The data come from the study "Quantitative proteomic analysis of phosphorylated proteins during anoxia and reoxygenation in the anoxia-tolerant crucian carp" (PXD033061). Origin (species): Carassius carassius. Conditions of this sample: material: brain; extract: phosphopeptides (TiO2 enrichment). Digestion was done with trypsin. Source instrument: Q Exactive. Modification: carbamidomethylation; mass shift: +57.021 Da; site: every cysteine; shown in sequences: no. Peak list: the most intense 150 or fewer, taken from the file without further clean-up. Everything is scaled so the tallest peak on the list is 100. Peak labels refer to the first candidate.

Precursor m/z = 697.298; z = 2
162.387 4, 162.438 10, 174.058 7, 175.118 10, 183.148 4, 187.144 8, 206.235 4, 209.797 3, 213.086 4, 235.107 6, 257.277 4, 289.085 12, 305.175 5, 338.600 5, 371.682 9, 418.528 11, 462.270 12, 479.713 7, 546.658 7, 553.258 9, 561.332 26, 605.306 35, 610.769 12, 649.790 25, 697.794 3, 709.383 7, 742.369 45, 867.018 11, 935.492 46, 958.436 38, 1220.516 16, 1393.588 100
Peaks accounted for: 1393.588 -> parent, 742.369 -> y6, 958.436 -> y8, 605.306 -> y5, 1220.516 -> y10, 289.085 -> b2, 610.769 -> y10 2+, 175.118 -> y1, 371.682 -> y6 2+, 553.258 -> y9 2+, 174.058 -> b1
Likeliest peptide: (ac)-MDFSEHGEMLR
Estimated probability: 99%
Alternatives: none close
PTMs: acetylation on the N-terminus; Formula: C58H88N16O20S2; Share of listed intensity explained: 58%; Bonds covered: 6 of 10; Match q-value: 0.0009; Precursor neutral mass: 1392.581 Da; Order not shown by the fragments: S4-E5, G7-L10